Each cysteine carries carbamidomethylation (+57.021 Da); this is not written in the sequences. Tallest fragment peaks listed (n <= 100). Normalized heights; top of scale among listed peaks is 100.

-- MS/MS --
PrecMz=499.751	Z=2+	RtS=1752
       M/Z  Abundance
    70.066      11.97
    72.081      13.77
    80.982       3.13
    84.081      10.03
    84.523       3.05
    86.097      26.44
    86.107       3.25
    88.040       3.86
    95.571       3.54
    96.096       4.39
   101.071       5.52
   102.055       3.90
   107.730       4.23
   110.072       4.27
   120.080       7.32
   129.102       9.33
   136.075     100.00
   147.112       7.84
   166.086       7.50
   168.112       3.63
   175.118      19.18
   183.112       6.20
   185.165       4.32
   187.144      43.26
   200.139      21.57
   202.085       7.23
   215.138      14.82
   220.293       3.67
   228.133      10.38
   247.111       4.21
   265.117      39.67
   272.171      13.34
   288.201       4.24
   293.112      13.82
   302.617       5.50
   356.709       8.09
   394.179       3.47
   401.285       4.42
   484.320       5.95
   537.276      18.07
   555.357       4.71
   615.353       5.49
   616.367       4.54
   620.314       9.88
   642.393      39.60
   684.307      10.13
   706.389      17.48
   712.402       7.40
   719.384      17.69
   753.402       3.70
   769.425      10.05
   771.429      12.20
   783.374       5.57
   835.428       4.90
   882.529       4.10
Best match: YESAM[Oxidation]LLR 98%
Modifications: oxidation on M5 | Formula: C43H71N11O14S | Theoretical neutral mass: 997.4903 Da | Matched intensity: 46% | From protein: Acetoacetate decarboxylase (ASPBRDRAFT_666359, A0A1L9U340) | Residues: 231-238 | Protein's organism: Aspergillus brasiliensis | Precursor neutral mass: 997.487 Da | Residues whose order the peaks leave open: S3-M5
Peak assignments: [(86.097, "immonium L/I"), (102.055, "immonium E"), (136.075, "immonium Y"), (175.118, "y1"), (265.117, "a2"), (288.201, "y2"), (293.112, "b2"), (401.285, "y3"), (484.320, "y4-CH4SO"), (555.357, "y5-CH4SO"), (642.393, "y6-CH4SO"), (706.389, "y6"), (771.429, "y7-CH4SO"), (835.428, "y7")]

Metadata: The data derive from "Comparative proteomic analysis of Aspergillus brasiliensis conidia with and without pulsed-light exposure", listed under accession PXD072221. Species: Aspergillus brasiliensis CBS 101740. Recorded for this sample: strain: CBS 101740; material: conidia; treatment: pulsed light; dose: 1.24 J/cm2. The proteins were cleaved with trypsin. Note that the instrument was Q Exactive HF.